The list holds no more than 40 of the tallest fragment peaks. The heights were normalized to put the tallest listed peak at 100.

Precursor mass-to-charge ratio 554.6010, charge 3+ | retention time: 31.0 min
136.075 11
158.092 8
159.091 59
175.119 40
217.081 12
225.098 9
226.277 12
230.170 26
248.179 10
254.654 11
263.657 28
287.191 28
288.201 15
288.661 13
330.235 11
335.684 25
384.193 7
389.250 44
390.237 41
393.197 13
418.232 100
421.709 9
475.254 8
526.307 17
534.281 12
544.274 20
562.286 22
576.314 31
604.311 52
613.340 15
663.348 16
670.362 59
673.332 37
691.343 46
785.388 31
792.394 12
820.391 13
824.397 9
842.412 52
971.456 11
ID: [TMT6plex]-GMWSEGN[Deamidated]GSHTIR (confident)
Formula: C67[13C]4H109N20[15N]O23S | Precursor mass error: -1.1 ppm | Share of listed intensity explained: 88% | Backbone bonds with an ion: 12 of 12 | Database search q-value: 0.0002 | From protein: Staphylococcal nuclease domain-containing protein 1 (SND1, Q7KZF4) | Position in protein: 162-174 | Taxon: Homo sapiens | Order taken from the database: none
Fragment annotation: y1-NH3 at 158.092 | immonium W at 159.091 | y1 at 175.119 | int SE at 217.081 | int SH at 225.098 | intact tag at 230.170 | y4-H2O++ at 254.654 | y4++ at 263.657 | b1 at 287.191 | y2 at 288.201 | y6++ at 335.684 | y7-H2O++ at 384.193 | y3 at 389.250 | a2 at 390.237 | y7++ at 393.197 | b2 at 418.232 | y8++ at 421.709 | y4 at 526.307 | a3 at 576.314 | b3 at 604.311 | y5 at 613.340 | a4 at 663.348 | y6 at 670.362 | b4-H2O at 673.332 | b4 at 691.343 | y7 at 785.388 | a5 at 792.394 | b5 at 820.391 | y8-H2O at 824.397 | y8 at 842.412 | y9 at 971.456

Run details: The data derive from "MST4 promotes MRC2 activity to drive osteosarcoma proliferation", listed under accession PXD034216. Species sampled: Homo sapiens. The sample: strain: SaOS-2; material: osteosarcoma cells; tmt mix: MST4 overexpression and empty vector control, three replicates each. The proteins underwent trypsin digestion. Instrument: Orbitrap Fusion, HCD.